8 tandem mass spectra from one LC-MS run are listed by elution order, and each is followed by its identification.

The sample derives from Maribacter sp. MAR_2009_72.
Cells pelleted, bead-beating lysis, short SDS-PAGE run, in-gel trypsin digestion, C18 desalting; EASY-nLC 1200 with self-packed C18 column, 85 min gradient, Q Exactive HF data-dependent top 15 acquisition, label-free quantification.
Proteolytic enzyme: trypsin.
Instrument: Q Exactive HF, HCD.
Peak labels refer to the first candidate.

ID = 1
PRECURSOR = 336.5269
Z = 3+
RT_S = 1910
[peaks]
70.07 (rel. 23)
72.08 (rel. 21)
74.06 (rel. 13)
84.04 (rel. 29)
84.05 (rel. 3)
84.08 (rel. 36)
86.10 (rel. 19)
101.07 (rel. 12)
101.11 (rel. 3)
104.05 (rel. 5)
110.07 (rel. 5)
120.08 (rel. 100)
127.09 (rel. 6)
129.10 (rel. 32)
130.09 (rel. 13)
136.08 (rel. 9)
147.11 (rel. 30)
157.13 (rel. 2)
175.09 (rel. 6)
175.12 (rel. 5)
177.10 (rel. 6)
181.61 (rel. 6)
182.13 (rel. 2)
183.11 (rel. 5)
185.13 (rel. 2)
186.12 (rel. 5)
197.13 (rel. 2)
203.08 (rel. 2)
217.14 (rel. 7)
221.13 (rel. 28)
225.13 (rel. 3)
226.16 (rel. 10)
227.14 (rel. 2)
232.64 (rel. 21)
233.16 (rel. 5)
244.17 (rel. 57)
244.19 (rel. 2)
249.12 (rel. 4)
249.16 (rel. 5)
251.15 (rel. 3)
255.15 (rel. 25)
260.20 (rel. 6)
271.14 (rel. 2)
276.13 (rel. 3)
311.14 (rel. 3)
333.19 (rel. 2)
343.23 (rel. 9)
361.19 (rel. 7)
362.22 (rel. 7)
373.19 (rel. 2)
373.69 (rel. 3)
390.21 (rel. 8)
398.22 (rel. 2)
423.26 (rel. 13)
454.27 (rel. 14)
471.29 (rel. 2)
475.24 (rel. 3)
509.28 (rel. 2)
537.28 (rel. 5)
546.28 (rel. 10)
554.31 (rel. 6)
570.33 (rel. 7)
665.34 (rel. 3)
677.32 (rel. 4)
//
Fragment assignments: imm(F) = 120.08 | y(2) = 244.17 | imm(K-NH3) = 84.08 | y(1)-H2O = 129.10 | y(1) = 147.11 | imm(Q-NH3) = 84.04 | imm(P) = 70.07 | imm(V) = 72.08 | y(4)-NH3 = 454.27 | y(1)-NH3 = 130.09 | y(1)²⁺ = 74.06 | imm(Q) = 101.07 | y(2)-H2O = 226.16 | y(3) = 343.23 | b(4) = 390.21 | a(4) = 362.22 | b(5) = 537.28 | b(2) = 186.12 | internal FQ = 276.13 | b(3)-H2O = 225.13 | imm(K) = 101.11 | b(6) = 665.34 | y(4) = 471.29 | internal KGF = 333.19 | y(2)-NH3 = 227.14 | b(4)-NH3 = 373.19 | internal VP = 197.13
Best candidate: GKGFFQVPK
P(correct): 99%
Formula: C49H74N12O11
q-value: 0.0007
Precursor neutral mass: 1006.559 Da

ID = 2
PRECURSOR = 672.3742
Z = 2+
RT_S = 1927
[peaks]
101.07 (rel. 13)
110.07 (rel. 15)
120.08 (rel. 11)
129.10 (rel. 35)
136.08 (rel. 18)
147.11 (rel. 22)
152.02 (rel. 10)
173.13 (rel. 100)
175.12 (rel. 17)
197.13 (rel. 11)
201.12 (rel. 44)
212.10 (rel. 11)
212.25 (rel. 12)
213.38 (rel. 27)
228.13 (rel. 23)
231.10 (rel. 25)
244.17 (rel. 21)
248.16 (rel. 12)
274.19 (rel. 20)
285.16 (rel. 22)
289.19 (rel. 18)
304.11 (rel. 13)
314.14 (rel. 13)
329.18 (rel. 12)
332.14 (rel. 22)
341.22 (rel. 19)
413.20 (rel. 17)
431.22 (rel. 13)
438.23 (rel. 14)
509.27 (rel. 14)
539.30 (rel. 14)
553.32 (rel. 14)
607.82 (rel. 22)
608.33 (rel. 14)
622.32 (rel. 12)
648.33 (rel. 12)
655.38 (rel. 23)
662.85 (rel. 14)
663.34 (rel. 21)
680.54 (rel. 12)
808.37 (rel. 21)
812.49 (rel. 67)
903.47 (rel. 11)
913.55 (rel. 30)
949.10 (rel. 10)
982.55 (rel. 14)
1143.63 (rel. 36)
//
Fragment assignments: a(2) = 173.13 | y(8) = 812.49 | b(2) = 201.12 | y(11) = 1143.63 | y(1)-H2O = 129.10 | y(9) = 913.55 | internal TET = 332.14 | y(1) = 147.11 | y(2) = 244.17 | b(4)-H2O = 413.20 | internal TET-H2O = 314.14 | b(4) = 431.22
Best candidate: TVTETPATVVTPK
P(correct): 90%
Formula: C59H102N14O21
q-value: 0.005
Precursor neutral mass: 1342.734 Da

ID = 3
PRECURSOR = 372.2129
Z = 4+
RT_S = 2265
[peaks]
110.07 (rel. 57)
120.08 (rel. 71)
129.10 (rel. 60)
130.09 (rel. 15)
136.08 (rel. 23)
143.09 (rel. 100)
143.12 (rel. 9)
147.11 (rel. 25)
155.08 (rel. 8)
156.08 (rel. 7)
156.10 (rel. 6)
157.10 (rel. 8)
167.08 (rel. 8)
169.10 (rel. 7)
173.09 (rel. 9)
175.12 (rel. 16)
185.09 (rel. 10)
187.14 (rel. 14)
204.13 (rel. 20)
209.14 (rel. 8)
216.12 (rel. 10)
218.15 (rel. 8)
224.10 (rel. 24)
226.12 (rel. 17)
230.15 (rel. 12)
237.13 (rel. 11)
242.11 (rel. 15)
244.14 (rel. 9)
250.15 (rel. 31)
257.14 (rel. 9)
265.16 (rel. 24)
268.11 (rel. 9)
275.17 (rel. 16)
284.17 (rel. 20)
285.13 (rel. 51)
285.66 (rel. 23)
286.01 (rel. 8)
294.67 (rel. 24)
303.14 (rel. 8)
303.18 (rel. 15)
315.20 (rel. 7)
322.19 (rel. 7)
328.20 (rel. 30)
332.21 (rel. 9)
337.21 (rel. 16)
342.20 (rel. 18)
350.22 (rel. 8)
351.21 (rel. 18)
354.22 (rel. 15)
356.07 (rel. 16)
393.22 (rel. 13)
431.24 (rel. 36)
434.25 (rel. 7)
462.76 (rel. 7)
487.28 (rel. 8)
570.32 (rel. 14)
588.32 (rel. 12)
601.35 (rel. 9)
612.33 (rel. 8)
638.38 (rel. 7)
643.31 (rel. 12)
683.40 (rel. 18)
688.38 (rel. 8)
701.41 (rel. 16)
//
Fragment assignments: imm(F) = 120.08 | y(1)-H2O = 129.10 | imm(H) = 110.07 | internal FH = 285.13 | y(3) = 431.24 | y(1) = 147.11 | internal PSG-H2O = 224.10 | b(5)²⁺ = 294.67 | b(5)-H2O²⁺ = 285.66 | y(2) = 284.17 | b(6)-H2O²⁺ = 342.20 | b(6)²⁺ = 351.21 | b(6)-H2O = 683.40 | b(6) = 701.41 | internal PSG = 242.11 | y(1)-NH3 = 130.09 | b(5)-H2O = 570.32 | y(7)²⁺ = 393.22 | b(5) = 588.32 | b(2) = 237.13 | internal PS = 185.09 | y(3)²⁺ = 216.12 | b(3)-H2O = 332.21 | y(5) = 601.35 | b(4)²⁺ = 244.14 | internal FH-CO = 257.14 | y(6) = 688.38 | a(2) = 209.14 | internal PS-CO = 157.10 | b(4) = 487.28 | internal PS-H2O = 167.08 | b(3) = 350.22 | b(8)-H2O²⁺ = 434.25 | b(9)-H2O²⁺ = 462.76
Best candidate: HVLHTIPSGIFHK
P(correct): 99%
Formula: C70H108N20O16
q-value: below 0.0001
Precursor neutral mass: 1484.822 Da

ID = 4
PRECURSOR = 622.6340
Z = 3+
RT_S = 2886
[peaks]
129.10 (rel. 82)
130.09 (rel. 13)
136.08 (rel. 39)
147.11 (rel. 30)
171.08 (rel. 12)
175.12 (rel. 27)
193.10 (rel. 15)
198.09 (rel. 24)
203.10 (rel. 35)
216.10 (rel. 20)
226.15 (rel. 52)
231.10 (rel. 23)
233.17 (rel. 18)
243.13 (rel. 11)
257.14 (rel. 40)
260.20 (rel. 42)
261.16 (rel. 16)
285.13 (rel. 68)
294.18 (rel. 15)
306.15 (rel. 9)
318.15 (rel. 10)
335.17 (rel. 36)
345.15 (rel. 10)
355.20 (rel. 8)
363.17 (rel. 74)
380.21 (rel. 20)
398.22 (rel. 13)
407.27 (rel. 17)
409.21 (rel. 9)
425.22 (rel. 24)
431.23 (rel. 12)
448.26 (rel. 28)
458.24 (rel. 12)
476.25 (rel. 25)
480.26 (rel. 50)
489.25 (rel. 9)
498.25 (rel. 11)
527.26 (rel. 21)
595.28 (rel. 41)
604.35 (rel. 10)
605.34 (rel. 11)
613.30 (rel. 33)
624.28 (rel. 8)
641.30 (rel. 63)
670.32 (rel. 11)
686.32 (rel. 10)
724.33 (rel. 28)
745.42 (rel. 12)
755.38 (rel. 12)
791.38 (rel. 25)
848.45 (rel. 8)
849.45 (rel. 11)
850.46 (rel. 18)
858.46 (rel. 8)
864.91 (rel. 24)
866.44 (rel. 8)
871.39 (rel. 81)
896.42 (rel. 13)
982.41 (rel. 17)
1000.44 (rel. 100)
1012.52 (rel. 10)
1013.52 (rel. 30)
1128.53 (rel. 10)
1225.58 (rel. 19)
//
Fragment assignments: y(8) = 1000.44 | y(7) = 871.39 | b(2) = 285.13 | b(5) = 641.30 | internal PK = 226.15 | y(4) = 480.26 | y(5) = 595.28 | a(2) = 257.14 | imm(Y) = 136.08 | y(10)²⁺ = 613.30 | y(6) = 724.33 | y(1) = 175.12 | y(13)²⁺ = 791.38 | y(14)²⁺ = 864.91 | b(7)-NH3²⁺ = 425.22 | b(4) = 527.26 | b(3)-H2O = 380.21 | y(10) = 1225.58 | internal FL-CO = 233.17 | internal FL = 261.16 | b(3) = 398.22 | internal LE = 243.13 | b(8)²⁺ = 498.25 | y(11)²⁺ = 670.32 | y(9) = 1128.53 | internal AYA = 306.15 | b(8)-H2O²⁺ = 489.25 | internal PKE = 355.20 | b(5)-NH3 = 624.28 | b(7) = 866.44
Best candidate: HFLENPKEFEDAYAR
P(correct): 99%
Formula: C85H120N22O26
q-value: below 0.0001
Precursor neutral mass: 1864.880 Da

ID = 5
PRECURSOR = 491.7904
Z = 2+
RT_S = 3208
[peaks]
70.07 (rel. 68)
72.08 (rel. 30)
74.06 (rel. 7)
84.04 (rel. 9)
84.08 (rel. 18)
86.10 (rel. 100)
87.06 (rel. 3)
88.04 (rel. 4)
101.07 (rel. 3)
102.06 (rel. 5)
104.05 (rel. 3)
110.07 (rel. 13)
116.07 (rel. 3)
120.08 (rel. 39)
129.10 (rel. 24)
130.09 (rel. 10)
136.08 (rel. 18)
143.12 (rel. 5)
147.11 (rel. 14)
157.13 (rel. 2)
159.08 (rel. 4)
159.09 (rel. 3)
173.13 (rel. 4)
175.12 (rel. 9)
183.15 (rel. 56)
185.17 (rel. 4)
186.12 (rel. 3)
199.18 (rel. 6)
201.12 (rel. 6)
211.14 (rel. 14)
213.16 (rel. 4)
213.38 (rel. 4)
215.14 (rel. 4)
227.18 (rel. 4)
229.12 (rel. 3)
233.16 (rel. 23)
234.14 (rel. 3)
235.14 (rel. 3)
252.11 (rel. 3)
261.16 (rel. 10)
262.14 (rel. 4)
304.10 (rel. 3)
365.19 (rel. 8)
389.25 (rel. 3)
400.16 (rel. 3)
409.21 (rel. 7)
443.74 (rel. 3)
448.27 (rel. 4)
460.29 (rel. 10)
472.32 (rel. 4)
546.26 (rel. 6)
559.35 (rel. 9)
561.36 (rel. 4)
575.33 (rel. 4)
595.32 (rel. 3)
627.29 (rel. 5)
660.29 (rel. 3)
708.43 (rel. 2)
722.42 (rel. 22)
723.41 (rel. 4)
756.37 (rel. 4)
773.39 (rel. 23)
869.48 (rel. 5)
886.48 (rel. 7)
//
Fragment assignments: imm(L/I) = 86.10 | imm(F) = 120.08 | imm(V) = 72.08 | a(2) = 233.16 | y(6) = 722.42 | imm(Y) = 136.08 | y(4) = 460.29 | b(2) = 261.16 | y(5) = 559.35 | y(1) = 175.12 | imm(T) = 74.06 | y(7) = 869.48 | y(3) = 389.25
Best candidate: LFYVALTR
P(correct): 99%
Formula: C48H75N11O11
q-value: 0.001
Precursor neutral mass: 981.566 Da

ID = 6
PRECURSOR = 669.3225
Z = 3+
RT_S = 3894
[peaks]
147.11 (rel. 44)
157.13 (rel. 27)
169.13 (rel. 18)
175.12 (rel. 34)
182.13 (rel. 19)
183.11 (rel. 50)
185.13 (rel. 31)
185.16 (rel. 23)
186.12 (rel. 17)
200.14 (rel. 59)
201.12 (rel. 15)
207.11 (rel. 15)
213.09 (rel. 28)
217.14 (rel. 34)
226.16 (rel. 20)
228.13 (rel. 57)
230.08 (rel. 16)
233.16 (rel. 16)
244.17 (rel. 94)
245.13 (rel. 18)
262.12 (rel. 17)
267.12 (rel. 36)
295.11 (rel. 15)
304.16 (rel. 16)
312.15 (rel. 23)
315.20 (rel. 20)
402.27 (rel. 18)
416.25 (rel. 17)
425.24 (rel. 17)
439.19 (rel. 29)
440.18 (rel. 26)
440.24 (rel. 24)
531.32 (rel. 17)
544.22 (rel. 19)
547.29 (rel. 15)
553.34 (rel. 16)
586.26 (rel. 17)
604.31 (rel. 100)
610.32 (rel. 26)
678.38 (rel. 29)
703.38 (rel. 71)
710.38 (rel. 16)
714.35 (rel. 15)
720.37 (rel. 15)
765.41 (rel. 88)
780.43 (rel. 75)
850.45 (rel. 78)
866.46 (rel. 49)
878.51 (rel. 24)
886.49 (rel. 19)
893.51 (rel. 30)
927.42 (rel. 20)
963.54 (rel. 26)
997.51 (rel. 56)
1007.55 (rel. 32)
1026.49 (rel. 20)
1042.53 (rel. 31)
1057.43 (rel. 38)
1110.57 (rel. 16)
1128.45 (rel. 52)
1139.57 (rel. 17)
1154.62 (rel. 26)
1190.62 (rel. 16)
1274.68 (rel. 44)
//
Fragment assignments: y(7) = 765.41 | y(2)-H2O = 200.14 | b(11) = 1128.45 | y(1) = 147.11 | b(10) = 1057.43 | y(6) = 678.38 | y(8) = 878.51 | b(5) = 544.22 | y(4) = 402.27 | y(5) = 531.32 | y(2)-NH3 = 201.12
Best candidate: DGSFHPVDSDALSFELAAK
P(correct): 90%
Formula: C89H132N22O31
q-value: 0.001
Precursor neutral mass: 2004.946 Da

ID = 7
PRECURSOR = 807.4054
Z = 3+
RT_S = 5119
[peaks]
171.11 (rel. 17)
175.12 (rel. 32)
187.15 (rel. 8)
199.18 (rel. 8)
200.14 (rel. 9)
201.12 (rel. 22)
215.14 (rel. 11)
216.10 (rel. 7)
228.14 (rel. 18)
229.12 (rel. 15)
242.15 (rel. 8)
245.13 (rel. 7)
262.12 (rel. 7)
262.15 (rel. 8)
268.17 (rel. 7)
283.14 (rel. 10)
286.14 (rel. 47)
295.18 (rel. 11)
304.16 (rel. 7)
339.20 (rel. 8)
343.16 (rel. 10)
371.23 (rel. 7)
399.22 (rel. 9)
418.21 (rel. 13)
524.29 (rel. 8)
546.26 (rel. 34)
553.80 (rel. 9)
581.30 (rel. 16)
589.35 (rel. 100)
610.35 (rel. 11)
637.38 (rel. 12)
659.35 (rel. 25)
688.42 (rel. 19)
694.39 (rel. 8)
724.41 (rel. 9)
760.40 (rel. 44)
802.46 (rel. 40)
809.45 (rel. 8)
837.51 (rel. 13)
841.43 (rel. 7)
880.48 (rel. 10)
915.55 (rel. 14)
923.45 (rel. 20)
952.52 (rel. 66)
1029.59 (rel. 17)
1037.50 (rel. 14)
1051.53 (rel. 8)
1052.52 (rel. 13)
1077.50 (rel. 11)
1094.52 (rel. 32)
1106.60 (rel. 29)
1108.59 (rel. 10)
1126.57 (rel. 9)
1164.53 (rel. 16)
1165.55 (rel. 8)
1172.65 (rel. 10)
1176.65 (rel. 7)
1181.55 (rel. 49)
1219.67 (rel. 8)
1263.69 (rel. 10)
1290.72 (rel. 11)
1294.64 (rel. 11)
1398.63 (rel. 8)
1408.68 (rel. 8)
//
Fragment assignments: y(10) = 1181.55 | b(3) = 286.14 | y(6) = 760.40 | y(4) = 546.26 | y(9) = 1094.52 | y(1) = 175.12 | y(5) = 659.35 | y(7) = 923.45 | b(2) = 171.11 | y(10)-NH3 = 1164.53 | y(8) = 1037.50 | y(3) = 418.21 | y(11) = 1294.64 | y(9)-NH3 = 1077.50 | internal DLN = 343.16 | b(4) = 399.22 | b(12) = 1126.57 | internal LGA = 242.15 | y(12) = 1408.68 | internal AGS = 216.10 | y(2) = 304.16 | a(4) = 371.23
Best candidate: GIDLGAGSLDLNLSGNYTIQNER
P(correct): 99%
Formula: C102H166N30O38
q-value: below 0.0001
Precursor neutral mass: 2419.194 Da

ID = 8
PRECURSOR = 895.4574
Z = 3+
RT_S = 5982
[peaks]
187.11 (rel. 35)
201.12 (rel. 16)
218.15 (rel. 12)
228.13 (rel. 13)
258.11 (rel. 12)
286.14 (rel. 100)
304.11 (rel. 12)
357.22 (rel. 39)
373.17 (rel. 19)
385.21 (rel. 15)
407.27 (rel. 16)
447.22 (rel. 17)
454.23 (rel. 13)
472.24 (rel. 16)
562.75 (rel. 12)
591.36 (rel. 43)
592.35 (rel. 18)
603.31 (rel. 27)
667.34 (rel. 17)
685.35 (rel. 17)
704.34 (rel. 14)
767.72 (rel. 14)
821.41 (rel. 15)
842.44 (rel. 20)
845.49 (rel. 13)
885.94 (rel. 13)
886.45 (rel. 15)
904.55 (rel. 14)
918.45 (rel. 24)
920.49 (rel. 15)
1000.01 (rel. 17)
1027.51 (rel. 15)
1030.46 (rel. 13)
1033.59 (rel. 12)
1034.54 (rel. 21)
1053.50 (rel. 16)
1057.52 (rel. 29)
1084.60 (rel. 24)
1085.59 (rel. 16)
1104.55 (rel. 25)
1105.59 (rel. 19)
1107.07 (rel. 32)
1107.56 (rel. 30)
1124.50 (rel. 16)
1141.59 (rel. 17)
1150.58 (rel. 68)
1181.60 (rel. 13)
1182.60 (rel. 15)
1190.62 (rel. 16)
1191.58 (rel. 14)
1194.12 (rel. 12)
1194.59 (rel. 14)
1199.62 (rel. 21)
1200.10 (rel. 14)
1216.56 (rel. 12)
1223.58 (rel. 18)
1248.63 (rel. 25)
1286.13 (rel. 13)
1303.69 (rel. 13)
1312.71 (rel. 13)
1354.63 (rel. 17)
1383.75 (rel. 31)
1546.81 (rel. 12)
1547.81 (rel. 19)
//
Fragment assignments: b(3) = 286.14 | y(20)²⁺ = 1150.58 | a(4) = 357.22 | internal VS = 187.11 | y(19)²⁺ = 1107.07 | y(12) = 1383.75 | y(18)²⁺ = 1057.52 | y(22)-H2O²⁺ = 1248.63 | y(9) = 1084.60 | y(10) = 1199.62 | y(14)²⁺ = 842.44 | y(13)+i = 1547.81 | y(5) = 685.35 | y(17)²⁺ = 1000.01 | y(5)-H2O = 667.34 | b(13)-H2O = 1354.63 | internal LS = 201.12 | b(5) = 472.24 | y(3) = 407.27 | y(15)²⁺+i = 886.45 | b(4) = 385.21 | y(10)-NH3 = 1182.60 | y(21)-NH3²⁺ = 1191.58 | y(21)²⁺ = 1200.10 | y(11) = 1312.71 | b(5)-H2O = 454.23 | y(23)²⁺ = 1286.13 | y(15)²⁺ = 885.94 | y(13) = 1546.81
Best candidate: LGDVSVDDLSHYAIDGTIKYDFIK
P(correct): 99%
Formula: C122H186N28O40
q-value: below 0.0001
Precursor neutral mass: 2683.350 Da